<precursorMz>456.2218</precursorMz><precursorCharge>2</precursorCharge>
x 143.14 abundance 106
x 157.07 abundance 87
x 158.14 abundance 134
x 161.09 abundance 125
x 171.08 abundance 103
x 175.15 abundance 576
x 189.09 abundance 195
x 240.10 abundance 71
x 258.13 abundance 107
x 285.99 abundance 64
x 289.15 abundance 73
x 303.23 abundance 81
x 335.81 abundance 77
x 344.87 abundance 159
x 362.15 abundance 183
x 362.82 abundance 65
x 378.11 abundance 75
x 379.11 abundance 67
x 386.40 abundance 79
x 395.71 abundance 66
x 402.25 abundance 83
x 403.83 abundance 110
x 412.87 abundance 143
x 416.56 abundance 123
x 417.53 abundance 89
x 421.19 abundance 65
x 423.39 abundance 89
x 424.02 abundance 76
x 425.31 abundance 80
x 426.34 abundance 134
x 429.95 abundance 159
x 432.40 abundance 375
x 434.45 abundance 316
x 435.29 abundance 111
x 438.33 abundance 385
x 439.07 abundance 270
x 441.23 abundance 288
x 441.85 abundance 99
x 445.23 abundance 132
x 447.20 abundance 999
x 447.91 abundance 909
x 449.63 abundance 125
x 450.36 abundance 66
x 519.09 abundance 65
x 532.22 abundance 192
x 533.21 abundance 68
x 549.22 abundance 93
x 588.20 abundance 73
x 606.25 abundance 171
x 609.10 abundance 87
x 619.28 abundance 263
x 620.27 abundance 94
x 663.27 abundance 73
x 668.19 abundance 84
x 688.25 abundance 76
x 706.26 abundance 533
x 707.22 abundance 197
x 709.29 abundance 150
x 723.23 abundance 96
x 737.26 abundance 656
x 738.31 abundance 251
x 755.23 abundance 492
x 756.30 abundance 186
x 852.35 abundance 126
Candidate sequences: {"STSSSMRR": 0.75}
Precursor neutral mass: 910.429 Da
Assignments: 175.15: y1 | 549.22: y4 | 723.23: y6 | 362.15: y6^2+ | 412.87: y7^2+ | 189.09: b2 | 450.36: b5 | 737.26: b7 | 157.07: y1-H2O | 158.14: y1-NH3 | 445.23: y3-NH3 | 619.28: y5-NH3 | 171.08: b2-H2O | 258.13: b3-H2O | 161.09: a2 | 447.20: parent-H2O^2+ | 620.27: y5-NH3 M+1 | 738.31: b7 M+1

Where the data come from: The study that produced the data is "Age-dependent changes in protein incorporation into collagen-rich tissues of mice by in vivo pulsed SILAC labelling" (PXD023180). The sample analysed here came from Mus musculus. Protease for the digest: trypsin. Fragmentation technique: CID. Low-resolution MS/MS; allow 0.5 m/z on fragment masses.